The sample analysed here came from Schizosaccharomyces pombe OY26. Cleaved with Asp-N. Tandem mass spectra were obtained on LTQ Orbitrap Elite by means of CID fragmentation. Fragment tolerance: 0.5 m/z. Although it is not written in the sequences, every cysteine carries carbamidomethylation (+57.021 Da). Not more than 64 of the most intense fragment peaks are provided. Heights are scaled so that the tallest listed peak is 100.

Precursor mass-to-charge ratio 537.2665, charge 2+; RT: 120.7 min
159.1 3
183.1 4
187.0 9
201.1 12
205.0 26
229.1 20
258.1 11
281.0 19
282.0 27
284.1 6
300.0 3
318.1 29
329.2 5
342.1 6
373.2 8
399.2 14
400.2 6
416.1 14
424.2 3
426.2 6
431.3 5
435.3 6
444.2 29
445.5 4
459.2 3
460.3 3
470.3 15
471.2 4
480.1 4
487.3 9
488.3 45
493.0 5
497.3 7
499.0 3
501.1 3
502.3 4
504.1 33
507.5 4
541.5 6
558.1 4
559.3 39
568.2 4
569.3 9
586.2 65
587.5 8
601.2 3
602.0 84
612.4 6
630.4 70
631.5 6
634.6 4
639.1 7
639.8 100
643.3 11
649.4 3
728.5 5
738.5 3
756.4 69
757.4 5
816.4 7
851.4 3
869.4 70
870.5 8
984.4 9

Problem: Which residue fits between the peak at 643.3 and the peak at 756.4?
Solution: The spacing of 113.1 matches leucine or isoleucine (L/I), whose residue mass is 113.1.

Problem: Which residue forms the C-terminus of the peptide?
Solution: Alanine (A).

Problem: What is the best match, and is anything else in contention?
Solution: DAAWAAGIIDA
ID confidence: 0.99

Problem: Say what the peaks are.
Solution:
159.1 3 unassigned
183.1 4 unassigned
187.0 9 b2
201.1 12 unassigned
205.0 26 y2
229.1 20 unassigned
258.1 11 b3
281.0 19 unassigned
282.0 27 unassigned
284.1 6 unassigned
300.0 3 y3-H2O
318.1 29 y3
329.2 5 unassigned
342.1 6 unassigned
373.2 8 unassigned
399.2 14 unassigned
400.2 6 unassigned
416.1 14 a4
424.2 3 unassigned
426.2 6 b4-H2O
431.3 5 y4
435.3 6 unassigned
444.2 29 b4
445.5 4 unassigned
459.2 3 unassigned
460.3 3 unassigned
470.3 15 y5-H2O
471.2 4 y5-H2O M+1
480.1 4 unassigned
487.3 9 unassigned
488.3 45 y5
493.0 5 unassigned
497.3 7 unassigned
499.0 3 unassigned
501.1 3 unassigned
502.3 4 unassigned
504.1 33 unassigned
507.5 4 unassigned
541.5 6 unassigned
558.1 4 unassigned
559.3 39 y6
568.2 4 b6-H2O
569.3 9 unassigned
586.2 65 b6
587.5 8 unassigned
601.2 3 unassigned
602.0 84 unassigned
612.4 6 y7-H2O
630.4 70 y7
631.5 6 y7 M+1
634.6 4 unassigned
639.1 7 unassigned
639.8 100 unassigned
643.3 11 b7
649.4 3 unassigned
728.5 5 unassigned
738.5 3 unassigned
756.4 69 b8
757.4 5 b8 M+1
816.4 7 y8
851.4 3 b9-H2O
869.4 70 b9
870.5 8 b9 M+1
984.4 9 b10

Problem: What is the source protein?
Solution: Isoleucine--tRNA ligase, cytoplasmic (irs1, O13651), residues 330 to 340.